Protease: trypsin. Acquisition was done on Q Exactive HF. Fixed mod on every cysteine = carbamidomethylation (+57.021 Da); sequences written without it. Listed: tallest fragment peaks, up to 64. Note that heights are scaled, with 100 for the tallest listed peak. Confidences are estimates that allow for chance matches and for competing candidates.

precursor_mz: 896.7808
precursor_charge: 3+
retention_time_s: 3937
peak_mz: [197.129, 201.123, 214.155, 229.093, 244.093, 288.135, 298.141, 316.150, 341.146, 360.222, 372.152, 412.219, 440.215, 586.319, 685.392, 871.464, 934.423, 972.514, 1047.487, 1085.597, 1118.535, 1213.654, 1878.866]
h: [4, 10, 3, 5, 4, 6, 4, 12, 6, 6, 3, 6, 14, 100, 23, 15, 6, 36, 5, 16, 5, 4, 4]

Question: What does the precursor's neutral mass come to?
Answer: Taking the proton mass 1.00728 off the m/z and then multiplying by 3 gives 2687.321 Da.

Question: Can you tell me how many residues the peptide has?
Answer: It has 23 residues.

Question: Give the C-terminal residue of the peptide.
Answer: K = lysine.

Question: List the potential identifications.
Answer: VTDIKDDM[+15.9949]LANNEQITWVPENVK - high, 99%

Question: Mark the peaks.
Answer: 586.319 (y5), 972.514 (y8), 685.392 (y6), 1085.597 (y9), 871.464 (y7), 440.215 (VPEN internal), 316.150 (b3), 201.123 (b2), 341.146 (PEN internal), 360.222 (y3), 934.423 (b8), 288.135 (TW internal), 1118.535 (b10), 229.093 (NN internal), 1213.654 (y10), 244.093 (NE internal), 197.129 (VP internal), 298.141 (b3-H2O), 372.152 (NEQ internal)

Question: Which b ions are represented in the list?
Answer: b2, b3, b8 and b10.

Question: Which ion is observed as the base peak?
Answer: For m/z 586.319, the assignment is y5: the last 5 residues (PENVK), charge 1+.

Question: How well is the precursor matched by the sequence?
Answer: Error in ppm: +3.5 (calculated m/z 896.7777).

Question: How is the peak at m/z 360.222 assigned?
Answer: Peak m/z 360.222 -> y3: the last 3 residues (NVK), charge 1+.